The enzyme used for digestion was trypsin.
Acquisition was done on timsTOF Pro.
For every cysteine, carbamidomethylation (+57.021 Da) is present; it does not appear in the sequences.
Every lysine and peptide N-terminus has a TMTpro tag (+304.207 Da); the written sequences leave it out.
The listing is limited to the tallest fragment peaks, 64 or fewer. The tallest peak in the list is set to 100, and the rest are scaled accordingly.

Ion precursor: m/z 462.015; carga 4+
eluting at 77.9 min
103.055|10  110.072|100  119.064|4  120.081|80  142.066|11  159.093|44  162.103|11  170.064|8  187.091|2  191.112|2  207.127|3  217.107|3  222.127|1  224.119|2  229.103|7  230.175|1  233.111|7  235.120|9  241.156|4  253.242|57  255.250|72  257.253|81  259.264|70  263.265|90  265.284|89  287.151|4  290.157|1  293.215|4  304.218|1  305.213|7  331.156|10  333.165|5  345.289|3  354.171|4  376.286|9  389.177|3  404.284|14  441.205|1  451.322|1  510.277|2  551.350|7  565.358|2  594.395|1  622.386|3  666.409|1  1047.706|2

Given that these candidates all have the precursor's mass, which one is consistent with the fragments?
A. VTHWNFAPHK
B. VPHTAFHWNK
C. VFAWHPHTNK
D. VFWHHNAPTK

Selected: C, VFAWHPHTNK.

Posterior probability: 98%
Fragment assignments: 110.072 imm. H; 120.081 imm. F; 159.093 imm. W; 305.213 tag ion; 376.286 a1; 404.284 b1; 451.322 y1; 551.350 b2; 565.358 y2; 594.395 a3; 622.386 b3; 666.409 y3